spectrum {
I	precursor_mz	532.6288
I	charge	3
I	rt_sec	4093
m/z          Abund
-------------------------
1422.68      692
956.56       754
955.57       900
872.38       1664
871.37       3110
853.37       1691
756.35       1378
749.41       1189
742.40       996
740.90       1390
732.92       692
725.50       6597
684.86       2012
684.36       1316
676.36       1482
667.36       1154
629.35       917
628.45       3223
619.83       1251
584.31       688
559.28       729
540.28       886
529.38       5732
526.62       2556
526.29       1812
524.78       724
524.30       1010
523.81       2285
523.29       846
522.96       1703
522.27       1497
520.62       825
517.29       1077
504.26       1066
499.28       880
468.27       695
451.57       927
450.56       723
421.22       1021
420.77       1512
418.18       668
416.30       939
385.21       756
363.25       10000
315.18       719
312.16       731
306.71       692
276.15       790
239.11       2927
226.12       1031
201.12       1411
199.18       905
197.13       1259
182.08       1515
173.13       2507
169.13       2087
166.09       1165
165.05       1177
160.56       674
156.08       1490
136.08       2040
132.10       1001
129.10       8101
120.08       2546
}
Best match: HTVTTTDDPVIRKL [confident, 99%]
PTMs: none; Calculated monoisotopic mass: 1594.8679 Da; Error: -2.1 ppm; Intensity explained: 48%; Bonds covered: 8 of 13; Neutral mass: 1594.865 Da
Peak assignments: 132.10 y1 | 416.30 y3 | 529.38 y4 | 628.45 y5 | 725.50 y6 | 363.25 y6^2 | 420.77 y7^2 | 239.11 b2 | 540.28 b5 | 756.35 b7 | 871.37 b8 | 421.22 b4-H2O | 522.27 b5-H2O | 312.16 b6-H2O^2 | 853.37 b8-H2O | 526.62 prec-H2O^3 | 169.13 int. PV-CO | 173.13 int. TV-CO | 197.13 int. PV | 201.12 int. TV

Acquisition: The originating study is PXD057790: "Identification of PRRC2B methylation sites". Sample species: Homo sapiens. Conditions of this sample: strain: HEK 293T; extract: chymotrypsin digest. Digestion enzyme: chymotrypsin. How were the spectra acquired? On Q Exactive, using HCD.